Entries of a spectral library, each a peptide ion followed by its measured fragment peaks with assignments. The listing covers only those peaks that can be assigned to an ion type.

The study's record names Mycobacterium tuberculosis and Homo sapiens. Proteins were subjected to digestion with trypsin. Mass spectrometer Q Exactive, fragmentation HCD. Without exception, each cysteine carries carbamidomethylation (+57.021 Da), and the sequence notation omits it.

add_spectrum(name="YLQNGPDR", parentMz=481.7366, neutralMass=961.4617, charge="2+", x=[101.071, 112.087, 136.075, 158.092, 175.119, 249.159, 273.118, 277.155, 334.659, 387.198, 427.193, 444.220, 541.236, 558.262, 668.311, 669.295, 686.320, 799.405], ab=[27, 4, 100, 4, 36, 47, 3, 6, 6, 5, 6, 19, 8, 25, 9, 24, 38, 12], label=["imm(Q)", "imm(R-NH3)", "imm(Y)", "y1-NH3+", "y1+", "a2+", "y2-NH3+", "b2+", "y6-H2O++", "y3+", "y4-NH3+", "y4+", "y5-NH3+", "y5+", "y6-H2O+", "y6-NH3+", "y6+", "y7+"])
Reliability: almost certain